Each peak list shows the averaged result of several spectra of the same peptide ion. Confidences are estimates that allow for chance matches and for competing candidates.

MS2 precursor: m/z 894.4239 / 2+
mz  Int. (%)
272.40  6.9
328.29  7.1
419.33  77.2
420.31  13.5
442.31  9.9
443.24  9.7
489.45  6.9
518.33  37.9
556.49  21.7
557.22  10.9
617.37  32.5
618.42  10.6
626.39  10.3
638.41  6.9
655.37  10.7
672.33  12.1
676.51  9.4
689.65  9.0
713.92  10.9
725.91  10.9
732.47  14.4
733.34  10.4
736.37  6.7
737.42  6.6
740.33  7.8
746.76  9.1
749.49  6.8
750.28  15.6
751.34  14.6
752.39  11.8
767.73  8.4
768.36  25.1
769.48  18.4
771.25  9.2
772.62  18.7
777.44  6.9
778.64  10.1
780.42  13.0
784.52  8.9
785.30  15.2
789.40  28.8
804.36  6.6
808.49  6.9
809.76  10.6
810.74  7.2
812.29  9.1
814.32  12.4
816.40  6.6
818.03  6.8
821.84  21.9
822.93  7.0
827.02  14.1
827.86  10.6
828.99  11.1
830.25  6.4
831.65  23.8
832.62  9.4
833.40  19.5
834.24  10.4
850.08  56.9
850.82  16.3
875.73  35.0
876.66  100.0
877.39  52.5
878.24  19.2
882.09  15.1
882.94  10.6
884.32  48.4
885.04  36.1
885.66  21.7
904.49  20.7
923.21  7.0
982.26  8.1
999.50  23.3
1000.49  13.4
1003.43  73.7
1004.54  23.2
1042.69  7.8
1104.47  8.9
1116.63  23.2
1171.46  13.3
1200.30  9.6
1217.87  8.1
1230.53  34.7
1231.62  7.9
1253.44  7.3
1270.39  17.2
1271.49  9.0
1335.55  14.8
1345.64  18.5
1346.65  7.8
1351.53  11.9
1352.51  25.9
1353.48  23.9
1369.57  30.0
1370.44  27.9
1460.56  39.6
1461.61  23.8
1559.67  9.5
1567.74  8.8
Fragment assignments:
419.33,y4
518.33,y5
617.37,y6
732.47,y7
789.40,y8
904.49,y9
1003.43,y10
1116.63,y11
1230.53,y12
1345.64,y13
1460.56,y14
1559.67,y15
780.42,y15^2
328.29,b3
672.33,b6
785.30,b7
884.32,b8
999.50,b9
1171.46,b11
1270.39,b12
1369.57,b13
768.36,b7-NH3
1253.44,b12-NH3
1351.53,b13-H2O
1352.51,b13-NH3
1567.74,b15-NH3
885.04,parent-H2O^2
420.31,y4 13C
618.42,y6 13C
1000.49,b9 13C
1004.54,y10 13C
1231.62,y12 13C
1271.49,b12 13C
1346.65,y13 13C
1353.48,b13-NH3 13C
1370.44,b13 13C
1461.61,y14 13C
Peptide candidates:
* NNVDDNLVDGDVVSQGK | high, 99%
Mods: none
Intensity explained: 49%
Protein: Phosphatidylinositol 4-phosphate 5-kinase (PIP5K, Q8I239)
Protein positions: 539-555
Residues the ladder does not order: S14-K17

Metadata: Source organism: Plasmodium falciparum. For these spectra the fragmentation method was CID. Low-resolution MS/MS; allow 0.5 m/z on fragment masses.